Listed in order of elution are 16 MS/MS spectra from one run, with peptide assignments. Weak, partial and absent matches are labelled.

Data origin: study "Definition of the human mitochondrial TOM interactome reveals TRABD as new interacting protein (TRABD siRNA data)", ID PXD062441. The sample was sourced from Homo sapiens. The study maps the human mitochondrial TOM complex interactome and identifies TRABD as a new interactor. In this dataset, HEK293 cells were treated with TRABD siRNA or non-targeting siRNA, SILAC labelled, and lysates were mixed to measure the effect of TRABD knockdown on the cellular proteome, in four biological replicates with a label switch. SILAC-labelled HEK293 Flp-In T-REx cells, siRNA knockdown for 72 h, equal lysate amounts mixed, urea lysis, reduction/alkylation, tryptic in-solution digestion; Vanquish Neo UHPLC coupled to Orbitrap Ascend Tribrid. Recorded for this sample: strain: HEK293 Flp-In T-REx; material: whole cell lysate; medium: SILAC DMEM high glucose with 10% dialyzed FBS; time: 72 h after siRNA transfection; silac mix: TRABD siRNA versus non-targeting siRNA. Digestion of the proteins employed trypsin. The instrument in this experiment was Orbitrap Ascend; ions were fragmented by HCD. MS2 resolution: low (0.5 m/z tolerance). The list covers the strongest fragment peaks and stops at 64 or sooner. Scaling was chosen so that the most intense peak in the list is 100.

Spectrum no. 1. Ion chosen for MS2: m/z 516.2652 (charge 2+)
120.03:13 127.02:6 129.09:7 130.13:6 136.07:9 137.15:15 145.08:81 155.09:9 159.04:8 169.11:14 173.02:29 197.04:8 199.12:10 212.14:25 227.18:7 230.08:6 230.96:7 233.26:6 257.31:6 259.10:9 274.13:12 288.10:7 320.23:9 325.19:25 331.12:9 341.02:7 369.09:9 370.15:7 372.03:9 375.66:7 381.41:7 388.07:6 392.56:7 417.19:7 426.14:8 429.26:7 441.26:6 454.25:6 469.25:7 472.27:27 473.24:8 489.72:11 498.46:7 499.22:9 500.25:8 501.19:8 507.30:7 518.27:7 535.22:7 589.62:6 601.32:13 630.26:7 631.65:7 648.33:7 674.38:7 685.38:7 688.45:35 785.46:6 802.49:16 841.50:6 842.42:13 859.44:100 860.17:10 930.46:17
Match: TAGNSEFLGK[+8.0142]
Probability correct: 99%
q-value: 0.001
Assignments:
212.14  y(2)+
325.19  y(3)+
472.27  y(4)+
601.32  y(5)+
688.45  y(6)+
802.49  y(7)+
859.44  y(8)+
930.46  y(9)+
173.02  b(2)+
230.08  b(3)+
137.15  y(1)-H2O+
454.25  y(4)-H2O+
785.46  y(7)-NH3+
841.50  y(8)-H2O+
842.42  y(8)-NH3+
145.08  a(2)+
155.09  y(1)+ or b(2)-H2O+
507.30  parent-H2O++
120.03  immonium F
473.24  y(4)+ isotope

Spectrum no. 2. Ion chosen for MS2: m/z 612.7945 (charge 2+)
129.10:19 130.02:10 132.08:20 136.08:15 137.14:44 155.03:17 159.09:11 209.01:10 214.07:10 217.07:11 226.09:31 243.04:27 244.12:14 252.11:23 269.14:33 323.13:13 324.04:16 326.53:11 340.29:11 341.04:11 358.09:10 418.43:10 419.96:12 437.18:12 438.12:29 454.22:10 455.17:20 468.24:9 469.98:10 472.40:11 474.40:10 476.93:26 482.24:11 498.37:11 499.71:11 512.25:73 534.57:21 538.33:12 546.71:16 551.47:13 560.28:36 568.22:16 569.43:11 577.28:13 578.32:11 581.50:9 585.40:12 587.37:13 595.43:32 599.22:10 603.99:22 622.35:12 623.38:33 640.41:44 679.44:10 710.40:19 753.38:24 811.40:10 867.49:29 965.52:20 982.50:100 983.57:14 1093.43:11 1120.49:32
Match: NQDNLQGWNK[+8.0142]
Probability correct: 99%
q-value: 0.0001
Assignments:
155.03  y(1)+
269.14  y(2)+
512.25  y(4)+
640.41  y(5)+
753.38  y(6)+
867.49  y(7)+
982.50  y(8)+
243.04  b(2)+
358.09  b(3)+
137.14  y(1)-H2O+
252.11  y(2)-NH3+
437.18  y(3)-H2O+
226.09  b(2)-NH3+
454.22  b(4)-H2O+
568.22  b(5)-NH3+
455.17  b(4)-NH3+ or y(3)+
603.99  parent-H2O++
159.09  immonium W
983.57  y(8)+ isotope

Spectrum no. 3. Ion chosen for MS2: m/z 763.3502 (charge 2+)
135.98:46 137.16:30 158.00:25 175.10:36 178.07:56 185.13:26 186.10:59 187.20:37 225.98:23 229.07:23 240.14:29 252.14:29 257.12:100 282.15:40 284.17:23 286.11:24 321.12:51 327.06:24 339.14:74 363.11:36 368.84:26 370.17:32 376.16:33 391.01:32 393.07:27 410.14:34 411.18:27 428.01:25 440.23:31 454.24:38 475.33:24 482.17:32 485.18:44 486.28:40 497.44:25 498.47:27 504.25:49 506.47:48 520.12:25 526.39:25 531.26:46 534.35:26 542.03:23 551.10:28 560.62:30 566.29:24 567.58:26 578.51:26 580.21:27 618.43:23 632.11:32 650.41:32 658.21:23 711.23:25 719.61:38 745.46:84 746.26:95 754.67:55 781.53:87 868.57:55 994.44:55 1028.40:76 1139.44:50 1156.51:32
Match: [+57.0215]-AGALQC[+57.0215]SPSDAYTK
Probability correct: 65%
Assignments:
482.17  y(4)+
781.53  y(7)+
868.57  y(8)+
1028.40  y(9)+
1156.51  y(10)+
186.10  b(2)+
257.12  b(3)+
370.17  b(4)+
498.47  b(5)+
658.21  b(6)+
745.46  b(7)+
580.21  y(5)-NH3+
158.00  a(2)+
229.07  a(3)+
754.67  parent-H2O++
135.98  immonium Y

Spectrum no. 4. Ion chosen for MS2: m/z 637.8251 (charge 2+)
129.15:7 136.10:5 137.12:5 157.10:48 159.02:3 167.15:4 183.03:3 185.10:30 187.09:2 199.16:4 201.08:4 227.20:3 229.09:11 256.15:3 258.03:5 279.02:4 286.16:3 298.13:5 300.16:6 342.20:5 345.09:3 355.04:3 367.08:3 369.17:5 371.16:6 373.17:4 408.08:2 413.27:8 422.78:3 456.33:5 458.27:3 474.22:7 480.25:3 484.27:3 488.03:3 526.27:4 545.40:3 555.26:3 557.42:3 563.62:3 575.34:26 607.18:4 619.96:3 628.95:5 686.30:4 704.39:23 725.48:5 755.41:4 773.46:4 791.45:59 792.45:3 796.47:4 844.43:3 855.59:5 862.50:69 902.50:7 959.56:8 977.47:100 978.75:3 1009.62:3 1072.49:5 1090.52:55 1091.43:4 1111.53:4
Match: ALLDASETTSTR[+10.0083]
Probability correct: 99%
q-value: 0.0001
Assignments:
286.16  y(2)+
373.17  y(3)+
474.22  y(4)+
575.34  y(5)+
704.39  y(6)+
791.45  y(7)+
862.50  y(8)+
977.47  y(9)+
1090.52  y(10)+
413.27  b(4)+
484.27  b(5)+
902.50  b(9)+
686.30  y(6)-H2O+
844.43  y(8)-H2O+
959.56  y(9)-H2O+
157.10  a(2)+
185.10  y(1)+ or b(2)+
792.45  y(7)+ isotope
1091.43  y(10)+ isotope

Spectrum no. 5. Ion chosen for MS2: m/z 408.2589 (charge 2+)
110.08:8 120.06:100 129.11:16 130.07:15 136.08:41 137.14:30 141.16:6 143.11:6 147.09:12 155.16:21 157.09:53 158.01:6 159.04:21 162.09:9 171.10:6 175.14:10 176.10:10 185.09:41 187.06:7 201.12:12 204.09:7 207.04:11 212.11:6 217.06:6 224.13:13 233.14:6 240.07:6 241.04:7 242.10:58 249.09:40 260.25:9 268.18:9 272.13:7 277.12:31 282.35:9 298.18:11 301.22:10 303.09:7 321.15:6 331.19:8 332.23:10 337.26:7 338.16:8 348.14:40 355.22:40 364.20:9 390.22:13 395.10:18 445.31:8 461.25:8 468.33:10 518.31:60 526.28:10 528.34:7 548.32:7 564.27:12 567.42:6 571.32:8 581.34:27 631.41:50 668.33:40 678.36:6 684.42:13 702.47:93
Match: IAIYLSK[+8.0142]
Probability correct: 99%
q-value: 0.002
Assignments:
155.16  y(1)+
242.10  y(2)+
355.22  y(3)+
518.31  y(4)+
631.41  y(5)+
702.47  y(6)+
185.09  b(2)+
298.18  b(3)+
461.25  b(4)+
224.13  y(2)-H2O+
337.26  y(3)-H2O+
338.16  y(3)-NH3+
684.42  y(6)-H2O+
157.09  a(2)+
136.08  immonium Y

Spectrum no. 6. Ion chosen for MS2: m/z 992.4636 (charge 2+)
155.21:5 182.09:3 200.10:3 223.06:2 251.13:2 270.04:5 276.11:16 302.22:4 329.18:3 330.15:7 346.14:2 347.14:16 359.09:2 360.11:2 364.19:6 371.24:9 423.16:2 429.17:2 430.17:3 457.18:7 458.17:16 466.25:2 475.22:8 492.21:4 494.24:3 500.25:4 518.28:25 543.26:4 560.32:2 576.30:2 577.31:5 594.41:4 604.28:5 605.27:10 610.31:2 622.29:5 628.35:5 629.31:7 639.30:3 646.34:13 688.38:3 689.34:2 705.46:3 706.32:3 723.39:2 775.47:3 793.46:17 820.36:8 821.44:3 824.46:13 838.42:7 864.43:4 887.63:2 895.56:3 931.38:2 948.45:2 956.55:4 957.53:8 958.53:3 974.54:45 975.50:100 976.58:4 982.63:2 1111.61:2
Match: SYLMTNYESAPPSPQYK[+8.0142]
Probability correct: 90%
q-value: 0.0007
Assignments:
155.21  y(1)+
543.26  y(4)+
824.46  y(7)+
895.56  y(8)+
982.63  y(9)+
1111.61  y(10)+
251.13  b(2)+
364.19  b(3)+
429.17  y(3)-NH3+
346.14  b(3)-H2O+
347.14  b(3)-NH3+
223.06  a(2)+
974.54  a(8)+

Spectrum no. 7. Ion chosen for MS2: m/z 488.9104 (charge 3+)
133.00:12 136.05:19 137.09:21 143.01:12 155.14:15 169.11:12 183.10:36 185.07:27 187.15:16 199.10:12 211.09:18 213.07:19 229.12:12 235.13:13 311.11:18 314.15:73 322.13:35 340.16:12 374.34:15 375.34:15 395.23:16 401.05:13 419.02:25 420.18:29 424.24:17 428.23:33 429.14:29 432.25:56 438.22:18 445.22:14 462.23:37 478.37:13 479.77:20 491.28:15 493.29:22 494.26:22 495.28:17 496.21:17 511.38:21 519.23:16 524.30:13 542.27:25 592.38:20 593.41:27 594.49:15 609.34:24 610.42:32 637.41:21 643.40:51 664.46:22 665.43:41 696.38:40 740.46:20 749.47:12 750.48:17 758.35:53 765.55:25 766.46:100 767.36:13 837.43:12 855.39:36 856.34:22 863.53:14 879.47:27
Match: MK[+8.0142]VELC[+57.0215]SFSGYK[+8.0142]
Probability correct: 99%
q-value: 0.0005
Assignments:
155.14  y(1)+
375.34  y(3)+
462.23  y(4)+
696.38  y(6)+
496.21  b(4)+
137.09  y(1)-H2O+
445.22  y(4)-NH3+ or y(11)+++
609.34  y(5)+ or b(5)+
136.05  immonium Y

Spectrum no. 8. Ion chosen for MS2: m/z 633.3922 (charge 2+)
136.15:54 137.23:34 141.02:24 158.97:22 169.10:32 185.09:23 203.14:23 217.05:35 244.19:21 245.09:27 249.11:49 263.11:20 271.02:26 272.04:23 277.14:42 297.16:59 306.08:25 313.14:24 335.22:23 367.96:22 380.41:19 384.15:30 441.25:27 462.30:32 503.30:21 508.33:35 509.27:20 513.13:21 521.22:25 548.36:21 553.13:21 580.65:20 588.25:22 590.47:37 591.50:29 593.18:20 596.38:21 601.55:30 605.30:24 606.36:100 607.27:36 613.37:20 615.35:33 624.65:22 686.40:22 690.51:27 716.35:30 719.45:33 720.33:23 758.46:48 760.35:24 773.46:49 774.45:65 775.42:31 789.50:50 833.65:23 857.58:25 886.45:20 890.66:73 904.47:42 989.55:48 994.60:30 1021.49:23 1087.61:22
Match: unidentified

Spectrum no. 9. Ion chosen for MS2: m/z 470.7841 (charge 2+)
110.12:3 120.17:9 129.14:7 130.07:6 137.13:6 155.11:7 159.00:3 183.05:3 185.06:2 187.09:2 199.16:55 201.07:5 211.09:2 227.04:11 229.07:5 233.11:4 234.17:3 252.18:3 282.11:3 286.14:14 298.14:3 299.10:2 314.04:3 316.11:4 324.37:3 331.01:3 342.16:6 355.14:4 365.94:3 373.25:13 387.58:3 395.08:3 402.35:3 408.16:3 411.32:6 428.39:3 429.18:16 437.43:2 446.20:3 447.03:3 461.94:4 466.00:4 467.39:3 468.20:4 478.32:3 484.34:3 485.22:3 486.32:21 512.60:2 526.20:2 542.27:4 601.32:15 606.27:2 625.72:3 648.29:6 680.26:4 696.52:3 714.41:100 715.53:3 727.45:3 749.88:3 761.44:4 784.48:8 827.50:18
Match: LILDLSMK[+8.0142]
Probability correct: 99%
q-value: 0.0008
Assignments:
155.11  y(1)+
286.14  y(2)+
373.25  y(3)+
486.32  y(4)+
601.32  y(5)+
714.41  y(6)+
827.50  y(7)+
227.04  b(2)+
137.13  y(1)-H2O+
199.16  a(2)+
715.53  y(6)+ isotope

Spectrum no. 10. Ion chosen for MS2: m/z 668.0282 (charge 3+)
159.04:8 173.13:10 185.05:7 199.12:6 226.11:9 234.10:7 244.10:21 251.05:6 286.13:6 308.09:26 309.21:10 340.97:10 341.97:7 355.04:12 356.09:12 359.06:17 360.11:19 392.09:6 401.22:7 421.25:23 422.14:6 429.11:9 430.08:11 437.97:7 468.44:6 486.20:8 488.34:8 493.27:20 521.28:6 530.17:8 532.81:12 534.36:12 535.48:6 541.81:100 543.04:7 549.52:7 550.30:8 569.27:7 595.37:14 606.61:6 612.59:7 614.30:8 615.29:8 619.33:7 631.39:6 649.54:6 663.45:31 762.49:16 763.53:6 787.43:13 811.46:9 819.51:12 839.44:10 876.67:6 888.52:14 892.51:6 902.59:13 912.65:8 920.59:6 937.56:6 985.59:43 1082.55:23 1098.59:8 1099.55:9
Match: none found

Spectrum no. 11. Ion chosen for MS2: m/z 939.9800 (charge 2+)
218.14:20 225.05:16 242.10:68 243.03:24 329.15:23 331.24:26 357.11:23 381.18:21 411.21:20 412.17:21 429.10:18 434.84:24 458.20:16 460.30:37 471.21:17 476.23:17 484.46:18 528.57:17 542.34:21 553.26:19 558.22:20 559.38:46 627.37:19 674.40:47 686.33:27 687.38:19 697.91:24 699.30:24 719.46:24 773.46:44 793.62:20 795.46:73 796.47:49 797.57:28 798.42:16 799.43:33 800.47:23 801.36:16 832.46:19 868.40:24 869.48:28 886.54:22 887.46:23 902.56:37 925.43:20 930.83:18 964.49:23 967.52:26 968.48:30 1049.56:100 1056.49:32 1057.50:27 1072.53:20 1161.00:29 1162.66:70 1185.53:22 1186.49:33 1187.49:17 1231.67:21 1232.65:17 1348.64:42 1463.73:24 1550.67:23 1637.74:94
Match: no peptide assigned

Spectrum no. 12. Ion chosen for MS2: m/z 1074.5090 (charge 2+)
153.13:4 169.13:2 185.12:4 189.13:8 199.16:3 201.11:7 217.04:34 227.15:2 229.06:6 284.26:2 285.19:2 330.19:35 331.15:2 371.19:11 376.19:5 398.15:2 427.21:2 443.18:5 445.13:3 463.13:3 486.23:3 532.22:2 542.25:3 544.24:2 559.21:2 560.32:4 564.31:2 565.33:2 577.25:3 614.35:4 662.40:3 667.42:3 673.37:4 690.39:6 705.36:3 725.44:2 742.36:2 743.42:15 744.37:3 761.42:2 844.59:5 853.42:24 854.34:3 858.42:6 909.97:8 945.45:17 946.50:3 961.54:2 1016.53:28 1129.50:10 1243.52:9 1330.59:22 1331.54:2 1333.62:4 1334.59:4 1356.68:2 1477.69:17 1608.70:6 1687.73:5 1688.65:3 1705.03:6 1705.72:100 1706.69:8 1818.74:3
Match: SEIIPMFSNLASDEQDSVR[+10.0083]
Probability correct: 99%
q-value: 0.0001
Assignments:
185.12  y(1)+
284.26  y(2)+
371.19  y(3)+
486.23  y(4)+
614.35  y(5)+
743.42  y(6)+
858.42  y(7)+
945.45  y(8)+
1016.53  y(9)+
1129.50  y(10)+
1243.52  y(11)+
1330.59  y(12)+
1477.69  y(13)+
1608.70  y(14)+
1705.72  y(15)+
853.42  y(15)++
1818.74  y(16)+
909.97  y(16)++
217.04  b(2)+
330.19  b(3)+
443.18  b(4)+
725.44  y(6)-H2O+
1687.73  y(15)-H2O+
199.16  b(2)-H2O+
189.13  a(2)+
744.37  y(6)+ isotope
946.50  y(8)+ isotope
1331.54  y(12)+ isotope
1706.69  y(15)+ isotope

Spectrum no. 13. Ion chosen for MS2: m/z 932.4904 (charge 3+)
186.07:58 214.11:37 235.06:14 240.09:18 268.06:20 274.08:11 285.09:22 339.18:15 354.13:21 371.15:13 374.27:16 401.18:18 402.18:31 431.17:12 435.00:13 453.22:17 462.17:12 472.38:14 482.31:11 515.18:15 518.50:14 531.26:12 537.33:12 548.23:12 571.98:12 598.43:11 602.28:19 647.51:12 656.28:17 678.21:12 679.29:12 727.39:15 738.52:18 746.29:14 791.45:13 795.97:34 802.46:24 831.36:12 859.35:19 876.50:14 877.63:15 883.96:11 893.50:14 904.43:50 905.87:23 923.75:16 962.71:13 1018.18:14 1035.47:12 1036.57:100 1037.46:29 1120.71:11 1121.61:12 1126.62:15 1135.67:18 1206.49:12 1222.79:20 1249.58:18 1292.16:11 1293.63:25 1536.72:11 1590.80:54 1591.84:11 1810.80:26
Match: NVASVC[+57.0215]LQIGYPTVASVPHSIINGYK[+8.0142]
Probability correct: 90%
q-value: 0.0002
Assignments:
602.28  y(5)+
802.46  y(7)+
402.18  y(7)++
1036.57  y(9)+
1135.67  y(10)+
1293.63  y(12)+
647.51  y(12)++
1590.80  y(15)+
795.97  y(15)++
531.26  y(15)+++
877.63  y(16)++
1810.80  y(17)+
905.87  y(17)++
962.71  y(18)++
1292.16  y(24)++
214.11  b(2)+
285.09  b(3)+
831.36  b(16)++
738.52  y(14)-H2O++
268.06  b(3)-NH3+
354.13  b(4)-H2O+
453.22  b(5)-H2O+
727.39  b(7)-NH3+
186.07  a(2)+
1037.46  y(9)+ isotope
1591.84  y(15)+ isotope

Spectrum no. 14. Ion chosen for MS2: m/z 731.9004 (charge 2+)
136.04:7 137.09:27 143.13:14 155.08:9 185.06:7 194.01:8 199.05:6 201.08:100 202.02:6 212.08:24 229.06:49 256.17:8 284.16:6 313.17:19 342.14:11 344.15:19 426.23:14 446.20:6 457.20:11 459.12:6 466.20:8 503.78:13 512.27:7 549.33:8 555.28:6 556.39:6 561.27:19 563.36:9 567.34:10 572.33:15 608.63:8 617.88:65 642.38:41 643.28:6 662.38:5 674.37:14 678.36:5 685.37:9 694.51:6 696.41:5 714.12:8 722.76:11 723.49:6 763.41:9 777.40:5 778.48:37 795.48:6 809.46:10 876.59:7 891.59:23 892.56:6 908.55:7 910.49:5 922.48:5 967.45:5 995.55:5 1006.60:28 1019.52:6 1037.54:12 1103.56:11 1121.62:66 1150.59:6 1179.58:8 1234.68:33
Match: DLLDDLK[+8.0142]SELTGK[+8.0142]
Probability correct: 99%
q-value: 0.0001
Assignments:
155.08  y(1)+
212.08  y(2)+
313.17  y(3)+
426.23  y(4)+
555.28  y(5)+
642.38  y(6)+
778.48  y(7)+
891.59  y(8)+
1006.60  y(9)+
503.78  y(9)++
1121.62  y(10)+
561.27  y(10)++
1234.68  y(11)+
617.88  y(11)++
674.37  y(12)++
229.06  b(2)+
342.14  b(3)+
457.20  b(4)+
572.33  b(5)+
685.37  b(6)+
908.55  b(8)+
1037.54  b(9)+
1150.59  b(10)+
137.09  y(1)-H2O+
1103.56  y(10)-H2O+
1019.52  b(9)-H2O+
201.08  a(2)+
722.76  parent-H2O++
643.28  y(6)+ isotope
892.56  y(8)+ isotope

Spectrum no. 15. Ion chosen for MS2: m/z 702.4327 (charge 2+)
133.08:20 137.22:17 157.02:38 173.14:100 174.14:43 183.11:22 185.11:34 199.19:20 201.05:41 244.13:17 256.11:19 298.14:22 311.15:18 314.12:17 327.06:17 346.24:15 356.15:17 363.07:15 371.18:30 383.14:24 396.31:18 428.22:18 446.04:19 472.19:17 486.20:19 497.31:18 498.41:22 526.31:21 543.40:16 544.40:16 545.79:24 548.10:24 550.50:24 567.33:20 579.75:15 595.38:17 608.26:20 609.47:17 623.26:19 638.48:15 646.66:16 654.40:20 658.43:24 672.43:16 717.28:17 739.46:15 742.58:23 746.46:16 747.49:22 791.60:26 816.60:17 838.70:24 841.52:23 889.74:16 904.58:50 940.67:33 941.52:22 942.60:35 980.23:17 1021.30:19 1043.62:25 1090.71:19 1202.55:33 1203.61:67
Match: SLISVIHLITAAR[+10.0083]
Probability correct: 99%
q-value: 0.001
Assignments:
185.11  y(1)+
256.11  y(2)+
327.06  y(3)+
428.22  y(4)+
654.40  y(6)+
791.60  y(7)+
396.31  y(7)++
904.58  y(8)+
1090.71  y(10)+
545.79  y(10)++
1203.61  y(11)+
201.05  b(2)+
314.12  b(3)+
183.11  b(2)-H2O+
383.14  b(4)-H2O+
595.38  b(6)-H2O+
173.14  a(2)+
472.19  a(5)+

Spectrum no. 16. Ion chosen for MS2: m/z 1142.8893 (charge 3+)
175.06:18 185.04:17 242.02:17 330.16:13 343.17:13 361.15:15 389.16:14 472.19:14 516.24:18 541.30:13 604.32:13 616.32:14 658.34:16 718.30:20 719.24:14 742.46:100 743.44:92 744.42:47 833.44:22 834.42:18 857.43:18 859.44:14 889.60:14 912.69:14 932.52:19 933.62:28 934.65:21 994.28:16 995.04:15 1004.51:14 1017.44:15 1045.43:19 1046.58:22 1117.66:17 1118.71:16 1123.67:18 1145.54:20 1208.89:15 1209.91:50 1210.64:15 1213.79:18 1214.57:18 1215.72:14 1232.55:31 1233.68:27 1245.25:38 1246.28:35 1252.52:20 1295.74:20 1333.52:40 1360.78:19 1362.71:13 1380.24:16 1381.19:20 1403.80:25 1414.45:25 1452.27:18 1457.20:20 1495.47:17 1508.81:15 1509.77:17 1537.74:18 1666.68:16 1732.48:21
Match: LFQVSTLDAALSGTLSGVEGFTSQEDQEMLSR[+10.0083]
Probability correct: 90%
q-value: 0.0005
Assignments:
185.04  y(1)+
516.24  y(4)+
1017.44  y(8)+
1145.54  y(9)+
1232.55  y(10)+
1333.52  y(11)+
1537.74  y(13)+
1666.68  y(14)+
389.16  b(3)+
1046.58  b(10)+
658.34  b(6)-H2O+
361.15  a(3)+
1233.68  y(10)+ isotope